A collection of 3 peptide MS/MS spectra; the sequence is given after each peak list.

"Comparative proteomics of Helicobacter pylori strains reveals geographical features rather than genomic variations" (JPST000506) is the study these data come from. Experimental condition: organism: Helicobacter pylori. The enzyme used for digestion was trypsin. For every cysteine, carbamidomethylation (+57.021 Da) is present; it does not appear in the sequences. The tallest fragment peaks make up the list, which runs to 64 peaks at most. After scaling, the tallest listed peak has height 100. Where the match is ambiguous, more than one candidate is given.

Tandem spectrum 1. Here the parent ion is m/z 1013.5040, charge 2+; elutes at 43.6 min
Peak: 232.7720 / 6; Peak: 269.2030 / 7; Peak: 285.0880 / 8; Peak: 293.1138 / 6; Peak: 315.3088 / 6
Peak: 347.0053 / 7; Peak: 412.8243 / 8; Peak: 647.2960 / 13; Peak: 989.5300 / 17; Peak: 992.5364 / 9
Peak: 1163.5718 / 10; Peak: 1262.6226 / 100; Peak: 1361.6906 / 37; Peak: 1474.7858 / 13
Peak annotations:
- 293.1138: b2
- 989.5300: y9
- 1262.6226: y12
- 1361.6906: y13
- 1474.7858: y14
Peptide candidates:
#1 EYSATLVGTDSESDLAVIR (90%)
Calculated mass: 2024.9902 Da | Matched intensity: 70% | Measured neutral mass: 2024.993 Da | Order not shown by the fragments: E1-Y2, S3-T5, G8-D10, S11-R19

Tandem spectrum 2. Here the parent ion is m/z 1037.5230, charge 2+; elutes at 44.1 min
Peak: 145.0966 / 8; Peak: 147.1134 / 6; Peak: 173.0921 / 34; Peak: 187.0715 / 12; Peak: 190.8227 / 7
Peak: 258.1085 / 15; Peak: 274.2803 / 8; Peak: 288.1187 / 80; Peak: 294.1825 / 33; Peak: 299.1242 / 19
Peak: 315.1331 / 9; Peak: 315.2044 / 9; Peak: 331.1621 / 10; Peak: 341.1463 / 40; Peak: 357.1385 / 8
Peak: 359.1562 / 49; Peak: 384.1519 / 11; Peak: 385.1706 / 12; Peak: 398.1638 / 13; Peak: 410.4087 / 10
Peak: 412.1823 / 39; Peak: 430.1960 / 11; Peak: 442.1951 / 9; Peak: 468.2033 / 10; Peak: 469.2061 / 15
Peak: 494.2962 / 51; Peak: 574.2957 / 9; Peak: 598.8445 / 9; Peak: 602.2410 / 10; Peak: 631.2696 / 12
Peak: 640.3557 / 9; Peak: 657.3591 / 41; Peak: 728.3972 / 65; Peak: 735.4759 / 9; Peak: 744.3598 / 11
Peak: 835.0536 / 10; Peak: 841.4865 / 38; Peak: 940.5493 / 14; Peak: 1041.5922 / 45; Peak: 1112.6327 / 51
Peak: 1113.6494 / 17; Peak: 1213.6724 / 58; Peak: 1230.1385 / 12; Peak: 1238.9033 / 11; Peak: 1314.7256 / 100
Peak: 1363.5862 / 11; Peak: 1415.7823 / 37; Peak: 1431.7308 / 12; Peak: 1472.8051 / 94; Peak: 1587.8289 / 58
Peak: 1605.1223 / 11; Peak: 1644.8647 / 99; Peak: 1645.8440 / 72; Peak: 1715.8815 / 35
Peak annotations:
- 145.0966: a2
- 147.1134: y1
- 173.0921: b2
- 187.0715: int. AD
- 258.1085: int. ADA
- 288.1187: b3
- 294.1825: y2
- 331.1621: a4
- 341.1463: b4-H2O
- 359.1562: b4
- 412.1823: b5-H2O
- 430.1960: b5
- 469.2061: b6-H2O
- 494.2962: y4
- 602.2410: b7
- 657.3591: y5
- 728.3972: y6
- 841.4865: y7
- 940.5493: y8
- 1041.5922: y9
- 1112.6327: y10
- 1213.6724: y11
- 1314.7256: y12
- 1415.7823: y13
- 1472.8051: y14
- 1587.8289: y15
- 1644.8647: y16
- 1715.8815: y17
Peptide candidates:
#1 TADAAGDGTTTATVLAYSIFK (99%)
Calculated mass: 2073.0266 Da | Matched intensity: 77% | Protein's organism: Helicobacter pylori | Measured neutral mass: 2073.031 Da | Order not shown by the fragments: T1-A2, S18-I19

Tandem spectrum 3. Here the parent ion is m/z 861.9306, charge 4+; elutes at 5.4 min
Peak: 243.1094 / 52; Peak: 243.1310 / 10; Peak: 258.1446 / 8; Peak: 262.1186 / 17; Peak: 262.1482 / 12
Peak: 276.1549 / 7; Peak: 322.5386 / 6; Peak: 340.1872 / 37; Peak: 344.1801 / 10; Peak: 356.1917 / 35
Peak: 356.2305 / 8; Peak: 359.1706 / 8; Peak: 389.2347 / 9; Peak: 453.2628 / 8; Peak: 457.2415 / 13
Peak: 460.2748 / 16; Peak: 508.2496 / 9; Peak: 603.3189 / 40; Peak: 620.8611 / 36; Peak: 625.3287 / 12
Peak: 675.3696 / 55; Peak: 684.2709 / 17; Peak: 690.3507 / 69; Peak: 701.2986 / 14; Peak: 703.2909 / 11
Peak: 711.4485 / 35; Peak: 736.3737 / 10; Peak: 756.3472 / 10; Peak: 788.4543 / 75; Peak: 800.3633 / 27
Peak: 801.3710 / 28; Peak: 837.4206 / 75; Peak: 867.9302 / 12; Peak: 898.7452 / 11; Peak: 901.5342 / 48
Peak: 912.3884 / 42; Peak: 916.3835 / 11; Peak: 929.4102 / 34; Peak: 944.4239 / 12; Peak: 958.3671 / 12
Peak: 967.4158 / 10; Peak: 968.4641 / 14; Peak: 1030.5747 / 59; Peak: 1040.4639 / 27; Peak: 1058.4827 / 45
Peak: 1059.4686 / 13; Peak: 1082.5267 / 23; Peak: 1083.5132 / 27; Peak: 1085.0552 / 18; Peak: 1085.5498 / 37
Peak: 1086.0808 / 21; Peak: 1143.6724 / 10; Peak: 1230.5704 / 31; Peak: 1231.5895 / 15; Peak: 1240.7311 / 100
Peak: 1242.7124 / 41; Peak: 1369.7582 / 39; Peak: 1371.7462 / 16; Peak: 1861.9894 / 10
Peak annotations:
- 243.1094: b2
- 258.1446: y2-H2O
- 262.1186: int. NF
- 276.1549: y2
- 340.1872: int. EPL
- 356.1917: b3
- 359.1706: int. PNF
- 389.2347: y3
- 457.2415: b4
- 460.2748: y4
- 620.8611: y11^2
- 625.3287: b6-H2O
- 675.3696: y6
- 701.2986: int. PNFNNN
- 788.4543: y7
- 901.5342: y8
- 944.4239: b9
- 1030.5747: y9
- 1040.4639: b11-H2O
- 1058.4827: b11
- 1085.0552: y19^2
- 1085.5498: y19^2 isotope
- 1143.6724: y10
- 1240.7311: y11
- 1369.7582: y12
Peptide candidates:
#1 NQLTSVGDEGGFAPNFNNNVEPLEIISQAIEK (99%)
Calculated mass: 3443.6845 Da | Matched intensity: 52% | Protein's organism: Helicobacter pylori | Measured neutral mass: 3443.693 Da | Order not shown by the fragments: N1-Q2, S5-E9, F12-A13, P14-V20, S27-Q28, E31-K32
Probable second peptide in the scan: AFFDSNSNNALGLFNMFSGNAVSR [z=3] - y6 603.3189, y7 690.3507, y8 837.4206, y9 968.4641